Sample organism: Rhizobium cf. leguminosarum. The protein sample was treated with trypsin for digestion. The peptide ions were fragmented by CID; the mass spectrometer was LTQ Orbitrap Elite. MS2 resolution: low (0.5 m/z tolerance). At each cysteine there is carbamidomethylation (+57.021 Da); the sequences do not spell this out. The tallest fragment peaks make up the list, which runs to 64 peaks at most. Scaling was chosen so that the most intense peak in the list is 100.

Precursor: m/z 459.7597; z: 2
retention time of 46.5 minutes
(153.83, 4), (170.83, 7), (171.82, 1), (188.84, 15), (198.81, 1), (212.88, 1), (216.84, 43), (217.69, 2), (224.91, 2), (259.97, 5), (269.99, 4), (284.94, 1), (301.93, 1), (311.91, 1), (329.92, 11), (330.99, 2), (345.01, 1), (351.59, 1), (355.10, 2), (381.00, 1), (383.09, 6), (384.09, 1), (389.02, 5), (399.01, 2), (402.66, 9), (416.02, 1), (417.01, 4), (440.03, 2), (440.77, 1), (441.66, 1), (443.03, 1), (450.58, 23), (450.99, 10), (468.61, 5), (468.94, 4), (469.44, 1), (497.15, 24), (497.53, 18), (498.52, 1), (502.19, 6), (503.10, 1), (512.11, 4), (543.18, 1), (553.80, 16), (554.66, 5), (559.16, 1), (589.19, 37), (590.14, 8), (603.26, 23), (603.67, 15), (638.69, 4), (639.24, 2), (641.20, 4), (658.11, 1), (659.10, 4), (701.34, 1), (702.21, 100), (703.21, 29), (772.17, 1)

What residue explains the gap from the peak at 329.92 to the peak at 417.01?
A difference of 87.09 is observed; it matches serine (S), residue mass 87.03.

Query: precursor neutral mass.
Subtract 1.00728 from the m/z and multiply the result by 2: 917.505 Da.

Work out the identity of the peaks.
702.21: y6
216.84: b2
589.19: y5
703.21: y6+i
450.58: p-H2O²⁺
188.84: a2
329.92: b3
590.14: y5+i
502.19: y4
389.02: y3
259.97: y2
659.10: b6
641.20: b6-H2O
417.01: b4
512.11: b5-H2O
503.10: y4+i

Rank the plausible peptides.
#1 SELSIELK	99%

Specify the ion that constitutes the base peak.
Ion y6 is the peak at m/z 702.21: the last 6 residues (LSIELK), charge 1+.

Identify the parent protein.
Small ribosomal subunit protein uS8 (rpsH, B5ZYU9, Rhizobium leguminosarum), residues 59 to 66.